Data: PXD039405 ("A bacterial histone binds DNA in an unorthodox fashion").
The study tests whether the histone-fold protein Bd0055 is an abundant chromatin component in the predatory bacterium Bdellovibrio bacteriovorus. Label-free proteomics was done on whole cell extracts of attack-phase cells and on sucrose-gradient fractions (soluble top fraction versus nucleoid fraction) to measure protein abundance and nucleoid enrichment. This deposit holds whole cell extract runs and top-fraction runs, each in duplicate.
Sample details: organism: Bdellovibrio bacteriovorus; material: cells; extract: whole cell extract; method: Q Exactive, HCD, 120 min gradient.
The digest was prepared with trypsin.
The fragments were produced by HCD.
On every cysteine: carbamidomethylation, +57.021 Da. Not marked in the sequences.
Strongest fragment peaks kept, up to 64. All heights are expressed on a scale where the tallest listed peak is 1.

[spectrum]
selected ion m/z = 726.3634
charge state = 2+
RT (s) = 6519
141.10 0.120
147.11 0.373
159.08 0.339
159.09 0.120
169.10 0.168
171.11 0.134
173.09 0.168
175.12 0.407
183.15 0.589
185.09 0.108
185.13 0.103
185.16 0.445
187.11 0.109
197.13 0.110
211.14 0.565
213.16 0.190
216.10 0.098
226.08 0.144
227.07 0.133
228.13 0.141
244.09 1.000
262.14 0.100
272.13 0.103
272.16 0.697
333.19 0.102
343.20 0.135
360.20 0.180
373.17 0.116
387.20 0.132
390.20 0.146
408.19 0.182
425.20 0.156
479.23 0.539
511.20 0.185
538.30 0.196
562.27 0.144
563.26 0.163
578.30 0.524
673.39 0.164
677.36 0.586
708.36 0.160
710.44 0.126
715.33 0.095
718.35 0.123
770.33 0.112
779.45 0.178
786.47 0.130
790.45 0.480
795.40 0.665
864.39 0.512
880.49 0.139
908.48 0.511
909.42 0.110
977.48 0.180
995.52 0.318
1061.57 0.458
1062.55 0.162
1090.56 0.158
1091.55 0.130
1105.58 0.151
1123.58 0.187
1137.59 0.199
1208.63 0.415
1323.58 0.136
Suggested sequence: DQFDGVIVVACTK (99%)
Chemical formula: C63H102N16O21S; Theoretical neutral mass: 1450.7126 Da; Mass error: -0.3 ppm; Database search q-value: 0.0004; Protein's organism: Bdellovibrio bacteriovorus; Precursor neutral mass: 1450.712 Da; Residues the ladder does not order: D1-Q2, D4-V6, C11-T12
Assigned peaks:
147.11: y1
408.19: y3
479.23: y4
578.30: y5
677.36: y6
790.45: y7
1061.57: y10
1208.63: y11
244.09: b2
226.08: b2-H2O
227.07: b2-NH3
216.10: a2
272.13: int(DGV)